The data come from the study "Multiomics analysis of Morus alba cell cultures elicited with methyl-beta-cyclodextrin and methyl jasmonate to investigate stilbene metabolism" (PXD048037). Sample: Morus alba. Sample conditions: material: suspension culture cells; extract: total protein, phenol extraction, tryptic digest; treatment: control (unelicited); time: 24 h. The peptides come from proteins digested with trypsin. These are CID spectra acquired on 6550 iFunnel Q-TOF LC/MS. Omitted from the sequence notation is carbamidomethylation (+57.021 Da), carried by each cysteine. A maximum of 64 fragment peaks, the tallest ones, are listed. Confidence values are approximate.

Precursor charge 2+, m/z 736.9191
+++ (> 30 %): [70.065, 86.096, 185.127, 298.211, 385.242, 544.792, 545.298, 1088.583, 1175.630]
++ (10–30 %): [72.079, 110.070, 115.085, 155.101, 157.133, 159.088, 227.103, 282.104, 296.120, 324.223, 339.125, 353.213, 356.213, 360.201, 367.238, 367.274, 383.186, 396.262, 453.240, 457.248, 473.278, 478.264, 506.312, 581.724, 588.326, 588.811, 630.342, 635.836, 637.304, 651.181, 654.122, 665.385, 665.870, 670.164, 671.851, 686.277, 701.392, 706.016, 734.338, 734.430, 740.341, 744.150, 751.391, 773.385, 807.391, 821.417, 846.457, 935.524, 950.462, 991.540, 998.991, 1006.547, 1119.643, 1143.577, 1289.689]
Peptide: AILSPEQFWILR
Reliability: 0.99
Mods: none
Formula: C71H109N17O17
Error: +3.3 ppm
Backbone bonds with an ion: 5 of 11
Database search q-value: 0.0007
Measured neutral mass: 1471.824 Da
Fragment assignments: 734.430 y5 | 1088.583 y8 +PEQ | 544.792 y8^2 | 701.392 y11^2 +ILS | 185.127 b2 +AI | 298.211 b3 +L | 385.242 b4 +S | 157.133 a2 | 227.103 int. PE | 70.065 imm(P) | 86.096 imm(L/I) | 159.088 imm(W) | 545.298 y8^2 13C